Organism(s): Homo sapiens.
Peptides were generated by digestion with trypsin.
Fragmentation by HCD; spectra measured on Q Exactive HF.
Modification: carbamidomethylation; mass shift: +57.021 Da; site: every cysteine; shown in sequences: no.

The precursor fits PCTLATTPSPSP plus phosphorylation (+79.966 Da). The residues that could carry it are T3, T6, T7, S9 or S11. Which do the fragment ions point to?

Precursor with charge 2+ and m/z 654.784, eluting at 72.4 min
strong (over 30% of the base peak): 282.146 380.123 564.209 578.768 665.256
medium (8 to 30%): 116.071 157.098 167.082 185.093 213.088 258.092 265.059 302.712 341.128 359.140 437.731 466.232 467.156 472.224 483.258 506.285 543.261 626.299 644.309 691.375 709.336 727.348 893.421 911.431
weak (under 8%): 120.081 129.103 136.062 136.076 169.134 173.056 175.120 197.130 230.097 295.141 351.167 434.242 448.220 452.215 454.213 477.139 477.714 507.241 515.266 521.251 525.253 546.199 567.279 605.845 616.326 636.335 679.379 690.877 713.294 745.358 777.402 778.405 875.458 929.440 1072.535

The location is S11: PCTLATTPSPS[Phospho]P. Compatible with y3 at 380.123 and b9 at 929.440: S11. Not compatible: S9. A modification at S11 accounts for y3 at 380.123, y4 at 467.156 and y5 at 564.209, whereas one at T7 does not. There is a fit between y3 at 380.123, y5 at 564.209 and y6 at 665.256 and S11, and none between y3 at 380.123, y5 at 564.209 and y6 at 665.256 and T6.

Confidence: almost certain, 99%
Peak identities:
116.071,y1
380.123,y3
467.156,y4
564.209,y5
665.256,y6
258.092,b2
359.140,b3
472.224,b4
543.261,b5
644.309,b6
745.358,b7
929.440,b9
185.093,y2-H3PO4
265.059,y2-H2O
282.146,y3-H3PO4
466.232,y5-H3PO4
546.199,y5-H2O
567.279,y6-H3PO4
341.128,b3-H2O
454.213,b4-H2O
525.253,b5-H2O
626.299,b6-H2O
727.348,b7-H2O
911.431,b9-H2O
230.097,a2
515.266,a5